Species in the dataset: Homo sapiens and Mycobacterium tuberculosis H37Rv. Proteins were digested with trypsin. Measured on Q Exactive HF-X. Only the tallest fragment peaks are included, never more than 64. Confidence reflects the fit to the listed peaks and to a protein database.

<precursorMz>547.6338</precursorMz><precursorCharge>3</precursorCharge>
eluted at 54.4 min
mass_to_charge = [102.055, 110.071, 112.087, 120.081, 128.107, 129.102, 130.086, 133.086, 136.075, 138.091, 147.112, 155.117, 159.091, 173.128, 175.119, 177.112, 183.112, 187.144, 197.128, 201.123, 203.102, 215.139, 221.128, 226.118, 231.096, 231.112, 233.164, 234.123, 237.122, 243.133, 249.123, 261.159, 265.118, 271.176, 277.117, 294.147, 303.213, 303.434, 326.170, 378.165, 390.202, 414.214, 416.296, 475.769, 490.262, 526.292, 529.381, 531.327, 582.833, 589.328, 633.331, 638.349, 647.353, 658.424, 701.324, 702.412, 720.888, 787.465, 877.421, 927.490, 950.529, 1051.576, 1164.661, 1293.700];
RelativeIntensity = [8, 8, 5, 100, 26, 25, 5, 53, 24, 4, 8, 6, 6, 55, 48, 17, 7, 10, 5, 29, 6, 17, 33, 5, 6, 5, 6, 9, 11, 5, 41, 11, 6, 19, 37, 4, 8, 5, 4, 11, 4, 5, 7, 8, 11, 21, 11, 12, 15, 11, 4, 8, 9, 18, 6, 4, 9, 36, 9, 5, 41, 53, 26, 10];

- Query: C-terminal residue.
  It is arginine (R).

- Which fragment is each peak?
  y1: 175.119
y2: 303.213
y3: 416.296
y4: 529.381
y5: 658.424
y6: 787.465
y7: 950.529
y7(2+): 475.769
y8: 1051.576
y8(2+): 526.292
y9: 1164.661
y9(2+): 582.833
y10: 1293.700
y10(2+): 647.353
y11(2+): 720.888
b2: 201.123
y10-H2O(2+): 638.349
b2-H2O: 183.112
a2: 173.128
internal LT-CO: 187.144
internal LT-H2O: 197.128
internal LT: 215.139
internal TF-CO: 221.128
internal TF-H2O: 231.112
internal TY-CO: 237.122
internal EL: 243.133
internal TF: 249.123
internal TY: 265.118
internal FE: 277.117
internal TFE: 378.165
internal FEL: 390.202
Imm-E: 102.055
Imm-R-NH3: 112.087
Imm-F: 120.081
Imm-Y: 136.075

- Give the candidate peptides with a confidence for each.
  VTFELTYEELLKR
Probability: 0.99

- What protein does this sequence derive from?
  Inter-alpha-trypsin inhibitor heavy chain H3 (ITIH3, Q06033, Homo sapiens), residues 150 to 162.

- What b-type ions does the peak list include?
  b2.

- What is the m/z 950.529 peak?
  m/z 950.529 is labelled y7, which refers to the last 7 residues (YEELLKR), charge 1+.

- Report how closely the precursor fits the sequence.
  Since the calculated m/z is 547.6347, the error works out to -1.6 ppm.